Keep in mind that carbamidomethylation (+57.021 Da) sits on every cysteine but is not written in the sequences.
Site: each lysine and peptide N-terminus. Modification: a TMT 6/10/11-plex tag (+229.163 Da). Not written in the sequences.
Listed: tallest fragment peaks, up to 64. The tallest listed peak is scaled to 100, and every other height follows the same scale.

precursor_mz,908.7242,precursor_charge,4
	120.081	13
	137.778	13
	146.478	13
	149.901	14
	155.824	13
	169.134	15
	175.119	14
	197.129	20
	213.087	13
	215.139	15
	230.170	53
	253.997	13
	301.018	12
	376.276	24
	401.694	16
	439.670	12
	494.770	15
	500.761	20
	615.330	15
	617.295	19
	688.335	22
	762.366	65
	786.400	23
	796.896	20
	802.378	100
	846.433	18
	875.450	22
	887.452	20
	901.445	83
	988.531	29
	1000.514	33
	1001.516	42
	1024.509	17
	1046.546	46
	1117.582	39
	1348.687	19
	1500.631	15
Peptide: EEEANVVLTGTVEEILNVDPVQHTYSCK (90%)
Elemental formula: C152[13C]8H257N37[15N]2O54S | Monoisotopic mass: 3630.8493 Da | Precursor mass error: +5.1 ppm | Matched intensity: 43% | Cleavages seen: 10 of 27 | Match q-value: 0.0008 | Species: Mus musculus | Precursor neutral mass: 3630.868 Da
Marked peaks:
mz,ion
802.378,b5
901.445,b6
230.170,tag ion
1000.514,b7
376.276,y1
786.400,y4
688.335,b4
887.452,y5
617.295,b3
1348.687,y9
1024.509,y6

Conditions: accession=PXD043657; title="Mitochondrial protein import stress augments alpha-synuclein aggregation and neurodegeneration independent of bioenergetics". Organism of origin: Mus musculus. The protease used was trypsin. MS used: Orbitrap Fusion Lumos.